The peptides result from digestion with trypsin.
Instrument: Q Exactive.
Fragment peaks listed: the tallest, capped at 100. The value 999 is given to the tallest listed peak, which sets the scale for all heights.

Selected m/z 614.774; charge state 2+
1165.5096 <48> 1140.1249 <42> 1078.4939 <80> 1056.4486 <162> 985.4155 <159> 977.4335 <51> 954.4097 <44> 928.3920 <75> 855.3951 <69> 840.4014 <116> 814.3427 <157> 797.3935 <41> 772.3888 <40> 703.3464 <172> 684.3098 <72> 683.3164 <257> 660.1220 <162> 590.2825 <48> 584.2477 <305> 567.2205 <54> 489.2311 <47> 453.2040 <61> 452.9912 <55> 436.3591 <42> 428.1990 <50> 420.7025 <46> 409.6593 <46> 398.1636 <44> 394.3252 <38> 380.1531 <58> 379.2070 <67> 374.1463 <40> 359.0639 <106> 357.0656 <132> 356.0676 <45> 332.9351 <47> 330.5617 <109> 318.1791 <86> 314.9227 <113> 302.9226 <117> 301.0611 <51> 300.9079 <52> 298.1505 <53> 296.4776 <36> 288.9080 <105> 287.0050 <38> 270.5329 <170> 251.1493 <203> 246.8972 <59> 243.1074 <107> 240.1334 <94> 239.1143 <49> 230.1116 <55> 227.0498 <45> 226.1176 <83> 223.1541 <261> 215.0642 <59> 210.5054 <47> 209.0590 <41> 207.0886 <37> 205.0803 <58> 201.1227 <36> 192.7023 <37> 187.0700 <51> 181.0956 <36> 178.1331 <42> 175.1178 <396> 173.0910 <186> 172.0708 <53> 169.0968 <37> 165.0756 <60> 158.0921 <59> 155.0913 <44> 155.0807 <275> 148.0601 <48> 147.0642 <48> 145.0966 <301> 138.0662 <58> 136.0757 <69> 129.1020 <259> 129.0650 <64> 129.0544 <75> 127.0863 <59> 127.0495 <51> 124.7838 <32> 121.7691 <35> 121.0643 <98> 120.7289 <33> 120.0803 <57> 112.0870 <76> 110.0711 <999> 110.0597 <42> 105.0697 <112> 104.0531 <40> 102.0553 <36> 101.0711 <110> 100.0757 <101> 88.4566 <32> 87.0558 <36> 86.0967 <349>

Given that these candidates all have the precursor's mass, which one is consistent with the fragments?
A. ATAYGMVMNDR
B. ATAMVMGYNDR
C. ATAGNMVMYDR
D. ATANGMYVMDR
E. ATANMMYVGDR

C, which is ATAGNMVMYDR.

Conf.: secure, 99%
Annotated peaks: imm. N (87.0558) | imm. M (104.0531) | imm. R-NH3 (112.0870) | imm. Y (136.0757) | a2 (145.0966) | b2-H2O (155.0807) | y1-NH3 (158.0921) | b2 (173.0910) | y1 (175.1178) | b3-H2O (226.1176) | internal TAG (230.1116) | internal AGN (243.1074) | internal AGNM (374.1463) | b5-NH3 (398.1636) | y3 (453.2040) | y4-NH3 (567.2205) | y4 (584.2477) | y5 (683.3164) | y6 (814.3427) | y7 (928.3920) | y8 (985.4155) | y9 (1056.4486)